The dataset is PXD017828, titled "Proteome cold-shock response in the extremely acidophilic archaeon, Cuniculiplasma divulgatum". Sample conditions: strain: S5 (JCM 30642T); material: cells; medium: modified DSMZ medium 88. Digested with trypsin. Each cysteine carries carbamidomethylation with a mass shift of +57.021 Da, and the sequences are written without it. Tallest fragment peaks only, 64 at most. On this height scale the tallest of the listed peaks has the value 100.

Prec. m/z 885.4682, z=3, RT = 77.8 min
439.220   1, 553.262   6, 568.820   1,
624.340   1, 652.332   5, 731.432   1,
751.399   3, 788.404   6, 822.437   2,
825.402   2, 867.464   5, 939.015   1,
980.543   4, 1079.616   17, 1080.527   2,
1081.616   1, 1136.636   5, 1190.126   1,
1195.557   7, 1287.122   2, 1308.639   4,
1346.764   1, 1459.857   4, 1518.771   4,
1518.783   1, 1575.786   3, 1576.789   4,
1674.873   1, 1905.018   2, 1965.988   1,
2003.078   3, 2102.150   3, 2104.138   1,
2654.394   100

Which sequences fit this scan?
1. IGNPLESGVLVGPLIDEEAVVNYEK - high, 99%

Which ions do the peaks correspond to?
precursor = 2654.394 | b11 = 1079.616 | y10 = 1195.557 | y14++ = 788.404 | y4 = 553.262 | b9 = 867.464 | y5 = 652.332 | b12 = 1136.636 | b10 = 980.543 | y13 = 1518.771 | y11 = 1308.639 | y14 isotope = 1576.789 | b15 = 1459.857 | y6 = 751.399 | b20 = 2003.078 | b21 = 2102.150 | y14 = 1575.786 | y7 = 822.437 | y9 = 1080.527 | y15 = 1674.873 | b6 = 624.340 | b14 = 1346.764 | y3 = 439.220

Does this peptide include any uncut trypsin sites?
It has none.

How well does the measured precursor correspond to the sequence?
We calculate m/z 885.4690, so the error is -0.9 ppm.

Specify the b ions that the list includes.
b6, b9, b10, b11, b12, b14, b15, b20 and b21.

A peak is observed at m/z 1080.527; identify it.
The identity of the m/z 1080.527 peak is y9: the last 9 residues (EEAVVNYEK), charge 1+.